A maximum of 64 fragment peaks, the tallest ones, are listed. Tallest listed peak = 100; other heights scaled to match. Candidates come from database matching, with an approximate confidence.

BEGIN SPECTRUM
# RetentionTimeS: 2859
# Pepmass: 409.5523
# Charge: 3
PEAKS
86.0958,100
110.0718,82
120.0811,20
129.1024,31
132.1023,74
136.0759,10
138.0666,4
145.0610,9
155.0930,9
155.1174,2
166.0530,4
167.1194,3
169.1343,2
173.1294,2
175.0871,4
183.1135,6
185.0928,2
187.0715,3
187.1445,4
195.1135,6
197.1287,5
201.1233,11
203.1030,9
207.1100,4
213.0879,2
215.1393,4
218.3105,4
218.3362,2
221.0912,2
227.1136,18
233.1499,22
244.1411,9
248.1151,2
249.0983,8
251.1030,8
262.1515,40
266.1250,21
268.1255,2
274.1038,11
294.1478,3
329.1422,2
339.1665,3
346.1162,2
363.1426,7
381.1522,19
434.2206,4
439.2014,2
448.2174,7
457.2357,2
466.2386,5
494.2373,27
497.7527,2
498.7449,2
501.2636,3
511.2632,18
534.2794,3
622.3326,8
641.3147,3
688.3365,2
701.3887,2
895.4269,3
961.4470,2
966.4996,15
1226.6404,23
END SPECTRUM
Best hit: HQDLKSGEVTL
Chance of being right: 99%
Other candidates: none found
Modifications: none; Elemental formula: C52H87N15O19; Calculated mass: 1225.6303 Da; Bonds covered: 7 of 10; Source protein: E3 ubiquitin-protein ligase RNF213 (RNF213, Q63HN8); Position in protein: 1290-1300; Precursor neutral mass: 1225.635 Da
Fragment assignments: 132.1023 y1; 233.1499 y2; 266.1250 b2; 381.1522 b3; 494.2373 b4; 622.3326 b5; 895.4269 b8; 448.2174 b8++; 497.7527 b9++; 215.1393 y2-H2O; 248.1151 b2-H2O; 249.0983 b2-NH3; 363.1426 b3-H2O; 466.2386 a4; 1226.6404 parent; 145.0610 int SG; 173.1294 int VT-CO; 183.1135 int VT-H2O; 187.0715 int GE; 201.1233 int VT; 274.1038 int SGE; 86.0958 immonium L/I; 110.0718 immonium H

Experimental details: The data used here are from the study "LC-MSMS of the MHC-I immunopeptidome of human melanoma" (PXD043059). Sample source (organism): Homo sapiens. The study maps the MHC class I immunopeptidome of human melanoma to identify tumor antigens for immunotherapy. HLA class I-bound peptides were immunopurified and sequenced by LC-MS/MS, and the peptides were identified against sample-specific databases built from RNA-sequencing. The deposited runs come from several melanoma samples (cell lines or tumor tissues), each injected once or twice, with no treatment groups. Sample details: extract: MHC class I immunoprecipitated peptides. No protease step here; the peptides were measured undigested. Spectrometer: orbitrap.